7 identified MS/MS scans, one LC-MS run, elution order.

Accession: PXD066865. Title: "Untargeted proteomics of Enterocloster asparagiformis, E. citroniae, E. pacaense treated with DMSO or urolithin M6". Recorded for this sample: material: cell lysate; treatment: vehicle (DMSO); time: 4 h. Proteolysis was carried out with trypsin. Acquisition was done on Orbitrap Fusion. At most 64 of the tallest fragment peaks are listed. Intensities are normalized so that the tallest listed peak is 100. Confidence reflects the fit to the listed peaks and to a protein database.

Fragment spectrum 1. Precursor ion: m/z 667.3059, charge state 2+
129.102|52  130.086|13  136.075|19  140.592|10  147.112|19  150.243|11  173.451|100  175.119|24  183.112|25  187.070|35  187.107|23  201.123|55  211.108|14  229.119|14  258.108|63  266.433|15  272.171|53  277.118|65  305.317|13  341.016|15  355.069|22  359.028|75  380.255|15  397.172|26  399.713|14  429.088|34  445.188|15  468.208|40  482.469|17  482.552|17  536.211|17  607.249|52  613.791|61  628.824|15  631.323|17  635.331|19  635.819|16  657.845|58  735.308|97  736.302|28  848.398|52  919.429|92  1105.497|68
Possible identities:
  EVGEAIQAEC[+58.0055]AR - 0.90
What each peak is:
  175.12 y1
  201.12 a2
  211.11 b2-H2O
  229.12 b2
  258.11 internal-GEA
  397.17 b4-H2O
  468.21 b5-H2O
  536.21 y4
  607.25 y5
  735.31 y6
  848.40 y7
  919.43 y8
  1105.50 y10

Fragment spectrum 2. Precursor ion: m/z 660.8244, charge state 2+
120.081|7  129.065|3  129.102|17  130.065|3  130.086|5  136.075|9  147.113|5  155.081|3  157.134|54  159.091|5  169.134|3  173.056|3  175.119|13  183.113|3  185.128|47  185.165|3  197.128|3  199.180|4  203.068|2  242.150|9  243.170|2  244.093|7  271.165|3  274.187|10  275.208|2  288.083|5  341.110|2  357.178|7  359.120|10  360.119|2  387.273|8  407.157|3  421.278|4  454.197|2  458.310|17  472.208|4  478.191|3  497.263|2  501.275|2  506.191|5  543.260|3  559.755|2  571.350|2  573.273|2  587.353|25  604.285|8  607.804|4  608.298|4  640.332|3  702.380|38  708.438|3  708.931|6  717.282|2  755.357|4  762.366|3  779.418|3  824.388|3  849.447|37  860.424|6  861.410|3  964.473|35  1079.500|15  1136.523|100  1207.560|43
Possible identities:
  IAGDDFDEALVR - 0.99
Elemental formula: C57H89N15O21
What each peak is:
  120.08 immonium F
  129.07 internal-AG
  157.13 a2
  173.06 internal-GD
  175.12 y1
  185.13 b2
  242.15 b3
  244.09 internal-AGD
  274.19 y2
  288.08 internal-GDD
  357.18 b4
  359.12 internal-AGDD
  387.27 y3
  454.20 b5-H2O
  458.31 y4
  472.21 b5
  559.76 y10-H2O++
  587.35 y5
  604.29 y11++
  702.38 y6
  849.45 y7
  964.47 y8
  1079.50 y9
  1136.52 y10
  1207.56 y11

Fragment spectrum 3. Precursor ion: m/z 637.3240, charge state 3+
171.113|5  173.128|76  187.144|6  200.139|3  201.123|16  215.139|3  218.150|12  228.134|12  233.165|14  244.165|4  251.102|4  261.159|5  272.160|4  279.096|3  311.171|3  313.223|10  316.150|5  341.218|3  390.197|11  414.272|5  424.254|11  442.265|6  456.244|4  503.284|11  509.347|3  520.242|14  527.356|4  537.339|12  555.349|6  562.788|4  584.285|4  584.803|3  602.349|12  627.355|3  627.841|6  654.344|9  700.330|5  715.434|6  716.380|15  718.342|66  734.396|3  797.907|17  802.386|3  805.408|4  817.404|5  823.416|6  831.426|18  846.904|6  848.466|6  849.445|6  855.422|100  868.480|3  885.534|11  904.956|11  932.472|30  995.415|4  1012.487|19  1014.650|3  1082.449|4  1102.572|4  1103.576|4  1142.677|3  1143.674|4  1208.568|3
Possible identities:
  TVDYC[+58.0055]QEKGLLVIGDAK - 0.90
What each peak is:
  173.13 a2
  200.14 y2-H2O
  201.12 b2
  218.15 y2
  251.10 internal-DY-CO
  279.10 internal-DY
  316.15 b3
  390.20 y4
  503.28 y5
  602.35 y6
  627.36 y12-NH3++
  715.43 y7
  716.38 y13++
  797.91 y14++
  846.90 b15++
  855.42 y15++
  885.53 y9
  904.96 y16++
  1082.45 b9
  1142.68 y11
  1143.67 y11 isotope
Likely also present: GLGLTLPTPM[+15.9949]EK (2+, m/z 636.85): b2 171.11, b3 228.13, b4 341.22, b5 442.27, y4 520.24, b6 555.35, y6 718.34, y7 831.43, y8 932.47, y10 1102.57

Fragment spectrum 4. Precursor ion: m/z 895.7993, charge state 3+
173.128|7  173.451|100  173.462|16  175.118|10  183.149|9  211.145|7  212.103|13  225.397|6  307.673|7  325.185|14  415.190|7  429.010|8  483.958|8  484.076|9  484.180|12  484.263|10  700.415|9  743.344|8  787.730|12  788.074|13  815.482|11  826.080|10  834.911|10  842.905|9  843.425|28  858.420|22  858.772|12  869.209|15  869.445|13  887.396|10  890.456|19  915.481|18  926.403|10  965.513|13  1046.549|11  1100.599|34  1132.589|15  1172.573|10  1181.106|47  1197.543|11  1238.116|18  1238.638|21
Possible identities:
  LPNPGDYVTTNDGLKGEVQSVNVLR - 0.90
Elemental formula: C116H189N33O40
What each peak is:
  175.12 y1
  183.15 a2
  211.15 b2
  325.19 b3
  815.48 y7
  915.48 y17++
  1046.55 y19++
  1100.60 y10
  1132.59 y21++
  1172.57 b11
  1181.11 y22++
  1238.12 y23++

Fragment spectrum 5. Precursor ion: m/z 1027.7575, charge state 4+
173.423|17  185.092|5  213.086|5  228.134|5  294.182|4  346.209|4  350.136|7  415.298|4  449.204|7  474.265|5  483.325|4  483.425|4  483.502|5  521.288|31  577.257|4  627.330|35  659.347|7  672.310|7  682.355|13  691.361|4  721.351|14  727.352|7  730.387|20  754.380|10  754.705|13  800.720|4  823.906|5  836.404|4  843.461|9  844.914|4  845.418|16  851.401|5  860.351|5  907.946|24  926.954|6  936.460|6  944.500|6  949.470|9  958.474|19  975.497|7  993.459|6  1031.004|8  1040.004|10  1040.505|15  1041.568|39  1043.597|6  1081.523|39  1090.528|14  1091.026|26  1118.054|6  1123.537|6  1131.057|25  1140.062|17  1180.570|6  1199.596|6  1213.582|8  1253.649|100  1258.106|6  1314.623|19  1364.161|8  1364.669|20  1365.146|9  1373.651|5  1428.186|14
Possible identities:
  NGYTHVITDRLNEMGLTYTVFSDVQPDPTLANAQAGAK - 0.90
Elemental formula: C179H279N49O60S
What each peak is:
  185.09 internal-PD-CO
  213.09 internal-PD
  228.13 internal-LN
  346.21 y4
  350.14 internal-FSD
  449.20 internal-VFSD
  474.27 y5
  521.29 y11++
  627.33 y13++
  659.35 y7
  672.31 b6
  682.36 y14-H2O++
  691.36 y14++
  727.35 b19+++
  730.39 y8
  843.46 y9
  851.40 b15++
  907.95 b16++
  949.47 b17-H2O++
  958.47 b17++
  1031.00 b18-H2O++
  1040.00 b18++
  1040.51 b18++ isotope
  1041.57 y11
  1081.52 b19-H2O++
  1090.53 b19++
  1091.03 b19++ isotope
  1131.06 b20-H2O++
  1140.06 b20++
  1213.58 b21++
  1253.65 y13
  1314.62 b23++
  1364.16 b24++
  1364.67 y14-NH3
  1428.19 b25++

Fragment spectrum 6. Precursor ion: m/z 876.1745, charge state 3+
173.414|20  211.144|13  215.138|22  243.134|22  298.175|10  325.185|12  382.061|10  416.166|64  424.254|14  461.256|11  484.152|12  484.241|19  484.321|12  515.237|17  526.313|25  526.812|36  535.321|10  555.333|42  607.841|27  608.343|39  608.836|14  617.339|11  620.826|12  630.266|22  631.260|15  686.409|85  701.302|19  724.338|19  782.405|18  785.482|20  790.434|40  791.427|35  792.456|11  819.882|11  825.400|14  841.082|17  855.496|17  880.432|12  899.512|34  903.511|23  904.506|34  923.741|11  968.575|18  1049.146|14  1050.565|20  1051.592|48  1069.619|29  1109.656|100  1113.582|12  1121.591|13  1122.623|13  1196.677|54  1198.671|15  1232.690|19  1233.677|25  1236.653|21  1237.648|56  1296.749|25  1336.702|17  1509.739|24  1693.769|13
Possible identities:
  AASGIDKLVLTYVVSPLNVPSIIEK - 0.90
Elemental formula: C121H204N28O36
What each peak is:
  298.18 internal-SPL
  325.19 internal-PLN
  424.25 internal-PLNV
  484.32 y4-H2O
  515.24 b6
  526.31 b11-H2O++
  526.81 b11-NH3++
  535.32 b11++
  555.33 y10++
  607.84 b12-H2O++
  608.34 b12-NH3++
  686.41 y6
  785.48 y7
  855.50 b9
  899.51 y8
  968.58 b10
  1069.62 b11
  1109.66 y10
  1196.68 y11
  1232.69 b12

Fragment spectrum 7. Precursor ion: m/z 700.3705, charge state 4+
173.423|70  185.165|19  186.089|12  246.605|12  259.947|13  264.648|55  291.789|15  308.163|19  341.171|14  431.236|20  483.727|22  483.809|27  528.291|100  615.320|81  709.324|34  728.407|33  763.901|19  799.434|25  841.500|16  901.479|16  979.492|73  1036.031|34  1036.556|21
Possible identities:
  LNKC[+58.0055]DITLELAEEALKDIISPGAQR - 0.90
What each peak is:
  264.65 y5++
  308.16 y6++
  431.24 y4
  528.29 y5
  615.32 y6
  728.41 y7
  763.90 y14++
  799.43 y15++
  841.50 y8
  979.49 b17++
  1036.03 b18++